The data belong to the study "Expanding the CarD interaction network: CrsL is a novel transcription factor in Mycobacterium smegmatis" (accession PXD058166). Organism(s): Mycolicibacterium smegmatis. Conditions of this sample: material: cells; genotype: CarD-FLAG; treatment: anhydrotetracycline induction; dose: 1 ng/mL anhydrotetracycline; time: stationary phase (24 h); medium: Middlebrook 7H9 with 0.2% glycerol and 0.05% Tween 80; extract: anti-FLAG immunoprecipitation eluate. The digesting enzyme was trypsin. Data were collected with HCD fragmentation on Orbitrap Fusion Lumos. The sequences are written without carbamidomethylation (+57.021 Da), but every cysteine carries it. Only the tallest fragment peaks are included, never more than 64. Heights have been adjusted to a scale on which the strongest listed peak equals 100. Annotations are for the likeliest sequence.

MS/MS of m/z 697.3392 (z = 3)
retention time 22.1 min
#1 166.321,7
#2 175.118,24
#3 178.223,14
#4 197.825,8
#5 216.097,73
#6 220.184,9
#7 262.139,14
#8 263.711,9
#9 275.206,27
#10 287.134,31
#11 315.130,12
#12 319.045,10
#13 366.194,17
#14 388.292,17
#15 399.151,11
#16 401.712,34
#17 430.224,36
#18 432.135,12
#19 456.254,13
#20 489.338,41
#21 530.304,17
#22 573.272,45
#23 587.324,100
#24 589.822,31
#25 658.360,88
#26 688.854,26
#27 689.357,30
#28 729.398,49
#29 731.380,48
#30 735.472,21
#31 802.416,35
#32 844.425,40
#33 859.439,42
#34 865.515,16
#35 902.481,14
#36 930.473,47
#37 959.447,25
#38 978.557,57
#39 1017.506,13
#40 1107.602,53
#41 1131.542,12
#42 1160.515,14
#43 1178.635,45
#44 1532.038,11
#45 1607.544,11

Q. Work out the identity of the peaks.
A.
175.118	y1
315.130	internal-DAAG
366.194	b7++
401.712	b8++
430.224	b9++
432.135	internal-SNDD
456.254	b4
530.304	y5
587.324	y6
658.360	y7
729.398	y8
731.380	b7
802.416	b8
844.425	y9
859.439	b9
902.481	a10
930.473	b10
959.447	y10
1017.506	b11
1131.542	b12
1160.515	y12

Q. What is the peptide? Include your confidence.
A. RAEVFGAAGASNDDAAGGQAVR (prob. 0.99)
Likely interfering peptide: TNAENEFVTIKK [z=2] - b2 216.097, y2 275.206, b3 287.134, y3 388.292, y4 489.338, y6 735.472, y8 978.557, y9 1107.602, y10 1178.635